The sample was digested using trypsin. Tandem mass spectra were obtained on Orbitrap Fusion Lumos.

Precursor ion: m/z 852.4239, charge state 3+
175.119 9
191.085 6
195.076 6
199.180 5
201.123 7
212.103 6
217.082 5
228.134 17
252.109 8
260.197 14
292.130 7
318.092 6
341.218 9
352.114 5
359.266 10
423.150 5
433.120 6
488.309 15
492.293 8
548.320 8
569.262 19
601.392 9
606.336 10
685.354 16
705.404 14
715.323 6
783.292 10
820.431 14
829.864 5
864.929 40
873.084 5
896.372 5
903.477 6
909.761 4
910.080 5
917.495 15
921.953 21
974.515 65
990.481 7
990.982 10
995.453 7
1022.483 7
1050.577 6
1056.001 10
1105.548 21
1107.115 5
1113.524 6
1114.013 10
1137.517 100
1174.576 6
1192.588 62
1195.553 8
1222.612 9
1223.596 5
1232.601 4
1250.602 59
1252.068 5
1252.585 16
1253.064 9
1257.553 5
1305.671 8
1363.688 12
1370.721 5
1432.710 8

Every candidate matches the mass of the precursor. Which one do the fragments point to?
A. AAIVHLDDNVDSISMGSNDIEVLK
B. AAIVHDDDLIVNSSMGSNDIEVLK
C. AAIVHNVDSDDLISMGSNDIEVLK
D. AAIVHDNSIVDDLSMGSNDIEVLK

Which one? C, AAIVHNVDSDDLISMGSNDIEVLK. Compare the matched b and y ions: 12 for A, 10 for B, 18 for C and 12 for D.

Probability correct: 99%
Assignments:
  1137.517 b11
  974.515 y9
  1192.588 y11
  1250.602 b12
  1105.548 y10
  569.262 b11^2
  488.309 y4
  917.495 y8
  705.404 b7
  820.431 b8
  260.197 y2
  1363.688 b13
  359.266 y3
  606.336 b6
  601.392 y5
  1222.612 a12
  492.293 b5
  1432.710 b14-H2O
  252.109 internal-HN
  1305.671 y12
  1022.483 b10
  201.123 internal-IS
  318.092 internal-DSD
  433.120 internal-DSDD
  1174.576 y11-H2O
  1232.601 b12-H2O